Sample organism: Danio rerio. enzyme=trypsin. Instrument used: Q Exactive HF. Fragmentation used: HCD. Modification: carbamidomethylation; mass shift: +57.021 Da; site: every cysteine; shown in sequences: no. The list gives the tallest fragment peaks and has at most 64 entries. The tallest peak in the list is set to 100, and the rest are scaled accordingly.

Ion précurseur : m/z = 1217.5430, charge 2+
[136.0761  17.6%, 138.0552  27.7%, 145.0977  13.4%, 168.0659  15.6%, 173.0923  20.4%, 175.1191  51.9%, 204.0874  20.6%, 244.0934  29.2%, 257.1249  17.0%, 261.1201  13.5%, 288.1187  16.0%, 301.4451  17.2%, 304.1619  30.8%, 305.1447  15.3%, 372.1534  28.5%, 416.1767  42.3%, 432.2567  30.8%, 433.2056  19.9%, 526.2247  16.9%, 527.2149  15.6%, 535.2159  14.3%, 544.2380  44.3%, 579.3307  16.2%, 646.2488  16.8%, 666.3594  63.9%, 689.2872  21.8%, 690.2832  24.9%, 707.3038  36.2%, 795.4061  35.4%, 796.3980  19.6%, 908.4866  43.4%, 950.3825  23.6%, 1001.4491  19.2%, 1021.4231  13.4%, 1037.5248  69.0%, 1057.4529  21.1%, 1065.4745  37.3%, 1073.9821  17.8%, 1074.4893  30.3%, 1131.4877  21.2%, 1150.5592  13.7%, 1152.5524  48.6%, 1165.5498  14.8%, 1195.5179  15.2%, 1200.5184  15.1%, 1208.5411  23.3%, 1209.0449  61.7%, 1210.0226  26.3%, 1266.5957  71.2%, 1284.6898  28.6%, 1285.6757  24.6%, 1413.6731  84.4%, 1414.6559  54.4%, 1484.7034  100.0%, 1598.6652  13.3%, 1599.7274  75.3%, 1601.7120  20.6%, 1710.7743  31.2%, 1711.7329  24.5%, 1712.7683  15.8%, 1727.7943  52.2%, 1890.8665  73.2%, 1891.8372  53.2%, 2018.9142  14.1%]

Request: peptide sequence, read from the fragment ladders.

Precursor m/z 1217.5430 at 2+ works out to 2433.071 Da neutral mass.

Beginning at water plus a proton (19.018), read the y ions from the C-terminus:
y1 175.1191: +156.1013 = R
y2 304.1619: +129.0428 = E
y3 432.2567: +128.0948 = K
y4 579.3307: +147.0740 = F
y5 666.3594: +87.0287 = S
y6 795.4061: +129.0467 = E
y7 908.4866: +113.0805 = L/I
y8 1037.5248: +129.0382 = E
y9 1152.5524: +115.0276 = D
y10 1266.5957: +114.0433 = N
y11 1413.6731: +147.0774 = F
y12 1484.7034: +71.0303 = A
y13 1599.7274: +115.0240 = D
y14 1727.7943: +128.0669 = Q
y15 1890.8665: +163.0722 = Y
y16 2018.9142: +128.0477 = Q
Remaining mass between the last y ion and MH+: 415.16 = a gap (residues unknown)

Take a proton (1.007) as the start and read the b series from the N-terminus:
b2 173.0923: +172.0850 = maybe A + T; order not shown
b3 288.1187: +115.0264 = D
b4 416.1767: +128.0580 = Q
b5 544.2380: +128.0613 = Q
b6 707.3038: +163.0658 = Y
b8 950.3825: +243.0787 = maybe D + Q, or E + N; order not shown
b9 1021.4231: +71.0406 = A

Result: (172.0850 Da)DQQYQDAFNDELESFKER, incomplete where a mass is shown. L stands for leucine or isoleucine, which have the same mass.

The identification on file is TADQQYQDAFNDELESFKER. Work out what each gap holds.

TA weighs 172.085, for the gap of 172.0850.
Total: 2433.072 Da calculated, 2433.071 Da from the precursor.

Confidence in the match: very high, 99%
Ion assignments: 1484.7034 -> y_12, 1413.6731 -> y_11, 1599.7274 -> y_13, 1890.8665 -> y_15, 1266.5957 -> y_10, 1037.5248 -> y_8, 666.3594 -> y_5, 1209.0449 -> precursor-NH3++, 1727.7943 -> y_14, 175.1191 -> y_1, 1152.5524 -> y_9, 544.2380 -> b_5, 908.4866 -> y_7, 416.1767 -> b_4, 1065.4745 -> y_17-NH3++, 707.3038 -> b_6, 795.4061 -> y_6, 1710.7743 -> y_14-NH3, 432.2567 -> y_3, 304.1619 -> y_2, 1074.4893 -> y_17++ isotope, 244.0934 -> int. DQ, 372.1534 -> int. DQQ, 690.2832 -> b_6-NH3, 950.3825 -> b_8, 1208.5411 -> precursor-H2O++, 689.2872 -> b_6-H2O, 1131.4877 -> y_18++, 1057.4529 -> b_18-NH3++, 173.0923 -> b_2, 1001.4491 -> y_16-NH3++, 1073.9821 -> y_17++, 136.0761 -> imm. Y, 257.1249 -> int. QQ, 526.2247 -> b_5-H2O, 579.3307 -> y_4, 288.1187 -> b_3, 527.2149 -> b_5-NH3, 535.2159 -> int. DQQY, 2018.9142 -> y_16, 145.0977 -> a_2, 1021.4231 -> b_9